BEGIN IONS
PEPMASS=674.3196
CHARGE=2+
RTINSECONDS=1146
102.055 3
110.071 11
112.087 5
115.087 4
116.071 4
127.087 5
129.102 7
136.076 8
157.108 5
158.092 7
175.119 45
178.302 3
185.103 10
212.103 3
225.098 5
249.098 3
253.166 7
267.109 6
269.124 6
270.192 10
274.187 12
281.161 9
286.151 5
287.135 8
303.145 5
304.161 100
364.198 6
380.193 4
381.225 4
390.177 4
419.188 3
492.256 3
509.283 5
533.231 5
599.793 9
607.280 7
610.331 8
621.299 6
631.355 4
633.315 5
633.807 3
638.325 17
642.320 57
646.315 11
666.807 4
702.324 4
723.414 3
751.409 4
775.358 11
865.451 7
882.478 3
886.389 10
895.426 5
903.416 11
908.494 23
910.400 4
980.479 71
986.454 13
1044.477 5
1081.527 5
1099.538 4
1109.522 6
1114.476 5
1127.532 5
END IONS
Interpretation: [Formyl]-RLM[Oxidation]QELNDER (0.85) or none of these (0.15)
Modifications: formylation on the N-terminus and oxidation on M3 | Explained intensity: 69% | Neutral mass: 1346.625 Da | Order not shown by the fragments: L2-M3
Ion assignments: 102.055 (imm(E)), 112.087 (imm(R-17)), 157.108 (a1), 158.092 (y1-17), 175.119 (y1), 185.103 (b1), 270.192 (a2), 281.161 (b2-17), 286.151 (y2-18), 287.135 (y2-17), 304.161 (y2), 381.225 (b3-64), 419.188 (y3), 509.283 (b4-64), 533.231 (y4), 638.325 (b5-64), 642.320 (parent-64^2), 646.315 (y5), 702.324 (b5), 751.409 (b6-64), 775.358 (y6), 865.451 (b7-64), 886.389 (y7-17), 903.416 (y7), 980.479 (b8-64), 986.454 (y8-64), 1044.477 (b8), 1099.538 (y9-64), 1109.522 (b9-64)

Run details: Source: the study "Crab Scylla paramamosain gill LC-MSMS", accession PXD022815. Sample source (organism): Scylla paramamosain. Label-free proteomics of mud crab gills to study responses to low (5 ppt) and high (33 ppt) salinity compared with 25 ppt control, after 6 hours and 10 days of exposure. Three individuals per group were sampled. The proteins underwent trypsin digestion. Acquisition: HCD on Orbitrap Fusion Lumos.